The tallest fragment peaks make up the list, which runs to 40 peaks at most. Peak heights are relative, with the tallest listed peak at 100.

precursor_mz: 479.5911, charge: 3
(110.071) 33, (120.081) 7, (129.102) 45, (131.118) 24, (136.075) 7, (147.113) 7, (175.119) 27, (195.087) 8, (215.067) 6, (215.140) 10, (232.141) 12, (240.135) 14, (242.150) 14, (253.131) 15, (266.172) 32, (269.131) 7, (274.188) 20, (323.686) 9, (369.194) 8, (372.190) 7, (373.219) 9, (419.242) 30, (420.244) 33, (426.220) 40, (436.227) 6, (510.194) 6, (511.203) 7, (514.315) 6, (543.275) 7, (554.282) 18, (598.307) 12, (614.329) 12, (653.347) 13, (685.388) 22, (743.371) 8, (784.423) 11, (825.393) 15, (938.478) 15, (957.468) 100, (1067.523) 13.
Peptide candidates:
1. LQKELGDVQGHGR: 99%
Molecular formula: C60H101N21O20
Calculated mass: 1435.7532 Da
Precursor error: -1.2 ppm
Matched intensity: 34%
Bonds covered: 10 of 12
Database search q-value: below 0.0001
Measured neutral mass: 1435.751 Da
Residues the ladder does not order: L1-Q2, G6-D7
Assignments: 110.071 -> Imm-H, 175.119 -> y1, 232.141 -> y2, 242.150 -> b2, 269.131 -> y5-NH3++, 369.194 -> y3, 426.220 -> y4, 554.282 -> y5, 598.307 -> y11++, 653.347 -> y6, 784.423 -> b7, 825.393 -> y8, 938.478 -> y9, 1067.523 -> y10

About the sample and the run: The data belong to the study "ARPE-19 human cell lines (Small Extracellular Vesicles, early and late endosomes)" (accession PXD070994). Source species: Homo sapiens. Conditions of this sample: strain: ARPE-19; material: late endosomes; genotype: wild type. Protein cleavage by trypsin. Spectra were acquired on Q Exactive HF.